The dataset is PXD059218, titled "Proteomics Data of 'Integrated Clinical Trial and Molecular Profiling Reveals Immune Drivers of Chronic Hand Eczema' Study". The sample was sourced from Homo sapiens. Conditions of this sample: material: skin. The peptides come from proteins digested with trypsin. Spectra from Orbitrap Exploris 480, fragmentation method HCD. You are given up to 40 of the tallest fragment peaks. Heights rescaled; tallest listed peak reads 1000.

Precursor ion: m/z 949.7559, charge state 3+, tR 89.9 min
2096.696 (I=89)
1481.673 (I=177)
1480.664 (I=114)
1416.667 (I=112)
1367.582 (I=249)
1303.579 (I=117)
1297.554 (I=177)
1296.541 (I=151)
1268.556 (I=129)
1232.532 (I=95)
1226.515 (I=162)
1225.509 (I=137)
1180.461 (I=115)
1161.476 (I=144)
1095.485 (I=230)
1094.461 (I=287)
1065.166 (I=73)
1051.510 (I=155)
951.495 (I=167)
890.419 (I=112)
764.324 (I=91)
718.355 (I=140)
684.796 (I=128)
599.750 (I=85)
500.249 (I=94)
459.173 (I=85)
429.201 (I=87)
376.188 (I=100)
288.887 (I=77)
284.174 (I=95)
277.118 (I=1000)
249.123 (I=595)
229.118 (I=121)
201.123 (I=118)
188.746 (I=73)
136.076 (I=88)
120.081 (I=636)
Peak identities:
m/z 284.174: y2
m/z 500.249: y4
m/z 718.355: y6
m/z 1094.461: y10
m/z 1225.509: y11
m/z 1296.541: y12
m/z 890.419: y17²⁺
m/z 277.118: b2
m/z 376.188: b3
m/z 1268.556: b11
m/z 1367.582: b12
m/z 1480.664: b13
m/z 1303.579: y13-CH4SO
m/z 1416.667: y14-CH4SO
m/z 249.123: a2
m/z 201.123: internal-EV-CO
m/z 229.118: internal-EV
m/z 429.201: internal-DLEA
m/z 120.081: imm(F)
m/z 136.076: imm(Y)
m/z 1226.515: y11 isotope
m/z 1297.554: y12 isotope
m/z 1481.673: b13 isotope
Candidate: FEVEDGYDLEAVLAAMGM[Oxidation]GDAFSEHK
Certainty: 0.90
Next best: none found
Modified residues: oxidation on M18 | Elemental formula: C124H183N29O44S2 | Precursor mass error: +1.5 ppm | Intensity explained: 76% | Species: Homo sapiens | Stretches of unproven order: F1-E2, E4-L9, E10-A11, G17-D20, A21-F22, S23-E24, H25-K26